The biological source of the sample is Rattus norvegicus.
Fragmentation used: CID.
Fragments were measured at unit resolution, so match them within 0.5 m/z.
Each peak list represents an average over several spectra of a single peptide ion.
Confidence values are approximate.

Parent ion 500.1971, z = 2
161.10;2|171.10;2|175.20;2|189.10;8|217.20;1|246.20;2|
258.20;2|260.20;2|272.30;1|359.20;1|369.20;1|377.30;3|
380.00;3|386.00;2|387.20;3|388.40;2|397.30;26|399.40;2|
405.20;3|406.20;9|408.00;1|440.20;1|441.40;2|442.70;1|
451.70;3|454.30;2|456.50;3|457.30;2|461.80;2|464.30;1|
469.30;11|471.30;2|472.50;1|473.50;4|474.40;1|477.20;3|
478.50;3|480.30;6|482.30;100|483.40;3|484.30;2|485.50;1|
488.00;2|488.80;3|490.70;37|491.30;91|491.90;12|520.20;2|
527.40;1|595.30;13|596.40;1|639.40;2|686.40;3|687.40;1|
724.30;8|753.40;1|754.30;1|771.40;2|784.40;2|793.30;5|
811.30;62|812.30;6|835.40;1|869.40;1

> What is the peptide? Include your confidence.
STSEDCMAR (confidence 99%)

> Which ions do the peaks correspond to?
377.30 y3; 480.30 y4; 595.30 y5; 724.30 y6; 811.30 y7; 406.20 y7^2; 189.10 b2; 405.20 b4; 520.20 b5; 793.30 y7-H2O; 397.30 y7-H2O^2; 258.20 b3-H2O; 387.20 b4-H2O; 491.30 prec-H2O^2; 596.40 y5+i; 812.30 y7+i

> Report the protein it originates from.
Vitamin D-binding protein (Gc, P04276), residues 268 to 276.

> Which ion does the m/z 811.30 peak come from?
m/z 811.30, ion y7, the last 7 residues (SEDCMAR), charge 1+.

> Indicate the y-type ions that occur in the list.
y3, y4, y5, y6 and y7.